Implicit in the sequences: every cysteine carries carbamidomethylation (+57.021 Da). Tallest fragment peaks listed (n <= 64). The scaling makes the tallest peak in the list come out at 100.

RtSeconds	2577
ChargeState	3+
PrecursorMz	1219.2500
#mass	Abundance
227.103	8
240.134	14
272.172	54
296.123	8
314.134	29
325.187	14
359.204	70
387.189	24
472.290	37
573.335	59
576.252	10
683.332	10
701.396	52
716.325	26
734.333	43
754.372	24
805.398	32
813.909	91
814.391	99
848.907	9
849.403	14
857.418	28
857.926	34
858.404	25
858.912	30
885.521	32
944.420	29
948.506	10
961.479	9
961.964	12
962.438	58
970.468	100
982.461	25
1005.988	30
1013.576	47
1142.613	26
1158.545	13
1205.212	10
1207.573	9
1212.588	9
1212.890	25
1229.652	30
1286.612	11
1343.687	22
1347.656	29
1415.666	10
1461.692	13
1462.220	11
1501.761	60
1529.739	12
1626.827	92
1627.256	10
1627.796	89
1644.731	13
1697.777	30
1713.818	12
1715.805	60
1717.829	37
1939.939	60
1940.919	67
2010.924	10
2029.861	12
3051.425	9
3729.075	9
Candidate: EKEPSYPMPVQETQAPESPGENSEQALQTLSPR at M+1
Posterior probability: 0.90
Mods: none
Share of listed intensity explained: 73%
Backbone bonds with an ion: 21 of 32
Observed mass: 3654.728 Da (M+1 peak)
Residues whose order the peaks leave open: E1-E3, P4-Y6, P7-M8, P9-V10, T13-Q14, P16-E17, G20-E21, A26-L27, P32-R33
Peaks accounted for: {"227.103": "int(EP)", "240.134": "b2-H2O", "272.172": "y2", "296.123": "int(EPS-H2O)", "314.134": "int(EPS)", "325.187": "int(PVQ)", "359.204": "y3", "387.189": "b3", "472.290": "y4", "573.335": "y5", "576.252": "int(PSYPM)", "701.396": "y6", "716.325": "b6-H2O", "734.333": "b6", "805.398": "y15-NH3(2+)", "813.909": "y15(2+)", "848.907": "y16-NH3(2+)", "849.403": "b15-H2O(2+)", "857.418": "y16(2+)", "857.926": "y16(2+) iso1", "858.404": "b15(2+)", "858.912": "b15(2+) iso1", "885.521": "y8", "944.420": "b8-H2O", "961.479": "y18-H2O(2+)", "961.964": "y18-NH3(2+)", "962.438": "b8", "970.468": "y18(2+)", "1005.988": "y19(2+)", "1013.576": "y9", "1142.613": "y10", "1158.545": "b10", "1212.890": "p-H2O(3+)", "1229.652": "y11", "1286.612": "b11", "1343.687": "y12", "1415.666": "b12", "1529.739": "y14", "1626.827": "y15", "1644.731": "b14", "1697.777": "b15-H2O", "1713.818": "y16", "1715.805": "b15", "1939.939": "y18", "2010.924": "b18-H2O"}

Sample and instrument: The sample was sourced from Homo sapiens. The proteins were cleaved with trypsin. The technique used to fragment the peptides was HCD.